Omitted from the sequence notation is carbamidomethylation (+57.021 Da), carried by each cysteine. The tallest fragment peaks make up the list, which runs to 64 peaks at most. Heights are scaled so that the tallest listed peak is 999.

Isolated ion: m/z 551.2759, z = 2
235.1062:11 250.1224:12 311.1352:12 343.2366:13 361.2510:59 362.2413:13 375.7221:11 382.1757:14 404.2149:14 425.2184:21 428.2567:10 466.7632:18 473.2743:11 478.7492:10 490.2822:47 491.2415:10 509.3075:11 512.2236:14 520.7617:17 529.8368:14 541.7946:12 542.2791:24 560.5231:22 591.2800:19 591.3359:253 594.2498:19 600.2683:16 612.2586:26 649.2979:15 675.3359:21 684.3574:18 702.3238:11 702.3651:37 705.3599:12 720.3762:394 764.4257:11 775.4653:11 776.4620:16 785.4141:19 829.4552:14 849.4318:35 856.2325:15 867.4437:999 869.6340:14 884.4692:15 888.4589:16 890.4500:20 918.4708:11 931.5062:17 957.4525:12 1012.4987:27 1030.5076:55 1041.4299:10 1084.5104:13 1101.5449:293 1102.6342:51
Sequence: AYFETEK[hydroxyisobutyryl]K
Posterior probability: 85%
Lower-ranked matches: none
Elemental formula: C51H76N10O17 | Precursor error: -1.6 ppm | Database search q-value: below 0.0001 | Stretches of unproven order: K7-K8
Matched peaks:
235.1062 11 b2
250.1224 12 n/a
311.1352 12 n/a
343.2366 13 n/a
361.2510 59 y2
362.2413 13 n/a
375.7221 11 n/a
382.1757 14 b3
404.2149 14 n/a
425.2184 21 y6-H2O²⁺
428.2567 10 n/a
466.7632 18 n/a
473.2743 11 n/a
478.7492 10 n/a
490.2822 47 y3
491.2415 10 n/a
509.3075 11 n/a
512.2236 14 n/a
520.7617 17 n/a
529.8368 14 n/a
541.7946 12 n/a
542.2791 24 precursor-H2O²⁺
560.5231 22 n/a
591.2800 19 n/a
591.3359 253 y4
594.2498 19 b5-H2O
600.2683 16 n/a
612.2586 26 b5
649.2979 15 n/a
675.3359 21 n/a
684.3574 18 n/a
702.3238 11 n/a
702.3651 37 y5-H2O
705.3599 12 n/a
720.3762 394 y5
764.4257 11 n/a
775.4653 11 n/a
776.4620 16 n/a
785.4141 19 n/a
829.4552 14 n/a
849.4318 35 y6-H2O
856.2325 15 n/a
867.4437 999 y6
869.6340 14 n/a
884.4692 15 n/a
888.4589 16 n/a
890.4500 20 n/a
918.4708 11 n/a
931.5062 17 n/a
957.4525 12 n/a
1012.4987 27 y7-H2O
1030.5076 55 y7
1041.4299 10 n/a
1084.5104 13 n/a
1101.5449 293 precursor
1102.6342 51 n/a

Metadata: This sample is of Mus musculus origin. Sample details: material: kidney. Cleaved with trypsin. The experiment used timsTOF Pro as its mass spectrometer. Multiply charged fragments may be listed at their singly charged m/z, since the data were charge-deconvoluted.